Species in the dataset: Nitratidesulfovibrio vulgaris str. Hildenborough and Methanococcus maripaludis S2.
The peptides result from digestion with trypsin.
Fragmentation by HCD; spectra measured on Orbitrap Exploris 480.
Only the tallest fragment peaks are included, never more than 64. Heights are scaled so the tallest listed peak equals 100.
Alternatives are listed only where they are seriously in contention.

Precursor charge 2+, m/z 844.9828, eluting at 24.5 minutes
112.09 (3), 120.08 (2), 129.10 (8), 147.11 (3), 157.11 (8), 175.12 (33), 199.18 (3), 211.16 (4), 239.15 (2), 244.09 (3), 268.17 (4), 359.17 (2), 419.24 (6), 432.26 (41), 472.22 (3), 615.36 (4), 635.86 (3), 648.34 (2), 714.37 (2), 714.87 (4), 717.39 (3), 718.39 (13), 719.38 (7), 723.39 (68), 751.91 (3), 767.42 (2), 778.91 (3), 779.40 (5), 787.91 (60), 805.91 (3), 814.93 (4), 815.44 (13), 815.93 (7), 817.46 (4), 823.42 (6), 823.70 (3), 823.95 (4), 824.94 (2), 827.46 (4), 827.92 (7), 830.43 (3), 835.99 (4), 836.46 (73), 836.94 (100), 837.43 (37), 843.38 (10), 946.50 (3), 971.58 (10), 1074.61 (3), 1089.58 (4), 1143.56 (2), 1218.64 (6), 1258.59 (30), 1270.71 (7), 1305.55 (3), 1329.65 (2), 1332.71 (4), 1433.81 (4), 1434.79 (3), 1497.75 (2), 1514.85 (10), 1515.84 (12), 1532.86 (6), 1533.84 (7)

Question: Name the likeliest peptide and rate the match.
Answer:
1. RVYPVKVEGMLIER (secure, 98%)

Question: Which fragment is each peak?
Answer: 175.12 (y1) | 718.39 (y6) | 946.50 (y8) | 1074.61 (y9) | 1270.71 (y11) | 635.86 (y11++) | 1433.81 (y12) | 717.39 (y12++) | 1532.86 (y13) | 419.24 (b3) | 615.36 (b5) | 971.58 (b8) | 1514.85 (b13) | 157.11 (y1-H2O) | 1515.84 (y13-NH3) | 239.15 (b2-NH3) | 835.99 (prec-H2O++) | 836.46 (prec-NH3++) | 112.09 (Imm-R-NH3)

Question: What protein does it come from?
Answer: AMP phosphorylase (MMP0327, Q6M0E4, Methanococcus maripaludis), residues 488 to 501.

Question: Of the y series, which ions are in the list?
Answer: y1, y6, y8, y9, y11, y12 and y13.

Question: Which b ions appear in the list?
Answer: b3, b5, b8 and b13.